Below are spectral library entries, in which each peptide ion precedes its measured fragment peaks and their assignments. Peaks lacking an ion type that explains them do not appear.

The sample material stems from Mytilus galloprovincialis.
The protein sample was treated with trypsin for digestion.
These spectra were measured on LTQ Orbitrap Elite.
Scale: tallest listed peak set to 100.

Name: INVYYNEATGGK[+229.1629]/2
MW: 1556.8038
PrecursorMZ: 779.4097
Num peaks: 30
136.076 33 imm Y
186.123 12 int. NV-CO
200.139 9 a2
211.108 13 b2-NH3
214.118 10 int. NV
228.134 100 b2
230.170 33 tag ion
235.144 6 int. VY-CO
244.093 7 int. NE
263.138 4 int. VY
278.114 6 int. YN
299.139 14 int. YY-CO
315.132 3 int. NEA
327.134 6 int. YY
327.203 27 b3
376.276 15 y1
377.182 7 int. NVY
407.156 3 int. YNE
433.297 15 y2
441.176 4 int. YYN
490.318 40 y3
591.367 46 y4
662.404 44 y5
773.435 7 y6-H2O
791.446 20 y6
888.461 5 y7-NH3
905.489 34 y7
1051.532 3 y8-NH3
1068.552 29 y8
1231.618 12 y9
Assignment confidence: 99%

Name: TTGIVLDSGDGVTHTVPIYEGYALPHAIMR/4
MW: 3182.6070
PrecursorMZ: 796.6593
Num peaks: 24
110.071 11 imm H
136.075 39 imm Y
157.097 8 int. GV
175.107 9 a2
185.092 17 b2-H2O
203.102 13 b2
235.119 14 int. PH
242.113 43 b3-H2O
260.124 17 b3
306.157 8 y2
345.213 9 a4
373.209 11 b4
419.241 12 y3
490.279 12 y4
627.339 7 y5
707.366 9 y6-NH3
724.393 100 y6
837.467 18 y7
908.513 29 y8
1071.573 8 y9
1128.599 39 y10
1257.639 35 y11
1420.698 40 y12
1630.841 74 y14
Assignment confidence: 99%